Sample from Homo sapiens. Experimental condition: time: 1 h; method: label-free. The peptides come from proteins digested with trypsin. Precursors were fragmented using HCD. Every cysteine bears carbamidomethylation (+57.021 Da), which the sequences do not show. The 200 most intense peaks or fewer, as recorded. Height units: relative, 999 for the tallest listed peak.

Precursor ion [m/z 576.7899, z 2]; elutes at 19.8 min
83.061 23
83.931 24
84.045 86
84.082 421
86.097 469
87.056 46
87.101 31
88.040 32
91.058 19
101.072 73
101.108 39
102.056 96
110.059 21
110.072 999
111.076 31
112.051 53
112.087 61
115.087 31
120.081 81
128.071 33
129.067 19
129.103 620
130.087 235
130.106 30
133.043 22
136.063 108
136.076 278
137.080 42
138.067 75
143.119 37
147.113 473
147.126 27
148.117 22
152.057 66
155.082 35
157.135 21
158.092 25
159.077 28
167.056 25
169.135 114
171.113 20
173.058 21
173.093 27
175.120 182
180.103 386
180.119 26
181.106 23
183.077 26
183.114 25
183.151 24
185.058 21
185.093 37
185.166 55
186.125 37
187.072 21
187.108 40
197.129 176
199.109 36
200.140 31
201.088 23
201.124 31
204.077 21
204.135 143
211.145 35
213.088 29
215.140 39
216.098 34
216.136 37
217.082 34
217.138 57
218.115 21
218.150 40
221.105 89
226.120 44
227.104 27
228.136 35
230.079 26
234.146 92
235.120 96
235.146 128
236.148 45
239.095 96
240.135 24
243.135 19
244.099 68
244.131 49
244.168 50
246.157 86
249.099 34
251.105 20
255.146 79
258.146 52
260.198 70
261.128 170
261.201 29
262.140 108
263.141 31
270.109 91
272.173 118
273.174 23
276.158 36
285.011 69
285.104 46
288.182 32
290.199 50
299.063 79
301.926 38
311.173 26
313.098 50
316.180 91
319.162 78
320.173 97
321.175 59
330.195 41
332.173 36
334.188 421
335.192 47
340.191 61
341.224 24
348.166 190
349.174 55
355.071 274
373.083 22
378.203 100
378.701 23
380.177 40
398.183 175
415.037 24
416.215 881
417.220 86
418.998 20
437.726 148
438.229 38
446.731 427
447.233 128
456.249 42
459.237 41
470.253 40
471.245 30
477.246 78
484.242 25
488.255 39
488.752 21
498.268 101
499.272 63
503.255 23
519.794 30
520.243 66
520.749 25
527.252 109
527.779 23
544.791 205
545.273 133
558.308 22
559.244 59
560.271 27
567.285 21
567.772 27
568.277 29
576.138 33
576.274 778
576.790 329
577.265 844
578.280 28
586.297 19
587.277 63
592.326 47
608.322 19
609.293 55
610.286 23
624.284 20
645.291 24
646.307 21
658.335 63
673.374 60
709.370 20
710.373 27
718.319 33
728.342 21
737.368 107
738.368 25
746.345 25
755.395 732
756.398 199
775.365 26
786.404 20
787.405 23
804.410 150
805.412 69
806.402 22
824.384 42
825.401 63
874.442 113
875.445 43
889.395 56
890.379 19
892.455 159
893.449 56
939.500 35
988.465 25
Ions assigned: y1 = 147.11; y2 = 262.14; y3 = 319.16; y4 = 416.22; y7 = 755.40; y7^2 = 378.20; y8 = 892.46; y8^2 = 446.73; b2 = 261.13; b3 = 398.18; b5 = 608.32; b6 = 737.37; y1-18 = 129.10; y1-17 = 130.09; y2-18 = 244.13; y5-18 = 527.25; y8-18 = 874.44; y8-18^2 = 437.73; b2-64 = 197.13; b3-64 = 334.19; b3-18 = 380.18; b9-18 = 988.47; a6 = 709.37; parent-64^2 = 544.79; parent-17^2 = 568.28; parent^2 = 576.79; PG internal = 155.08; GD internal = 173.06; PI-28 internal = 183.15; EP-28 internal = 199.11; PI internal = 211.15; IE-28 internal = 215.14; EP internal = 227.10; HP internal = 235.12; IE internal = 243.14; PGD internal = 270.11; M[+15.9949]H internal = 285.10; HPIE internal = 477.25; PIEPGD internal = 609.29; E-18 immonium = 84.05; K-17 immonium = 84.08; L/I immonium = 86.10; D immonium = 88.04; K immonium = 101.11; E immonium = 102.06; H immonium = 110.07; L/I immonium M+1 = 87.10; H immonium M+1 = 111.08; y1-18 M+1 = 130.11; y1 M+1 = 148.12; y2 M+1 = 263.14; b3-64 M+1 = 335.19; y7^2 M+1 = 378.70; y4 M+1 = 417.22; y8-18^2 M+1 = 438.23; y8^2 M+1 = 447.23; b6 M+1 = 738.37; y7 M+1 = 756.40; y8-18 M+1 = 875.45
Shortlist:
1) LM[+15.9949]HPIEPGDK | 0.99
Modifications: oxidation on M2; Precursor mass error: +0.7 ppm; Matched intensity: 51%; Bond coverage: 7 of 9; Protein: Differentially expressed in FDCP 6 homolog (DEF6, Q9H4E7); Position in protein: 550-559; Organism: Homo sapiens; Measured neutral mass: 1151.565 Da; Order not fixed by the main ion series: L1-M2, P4-I5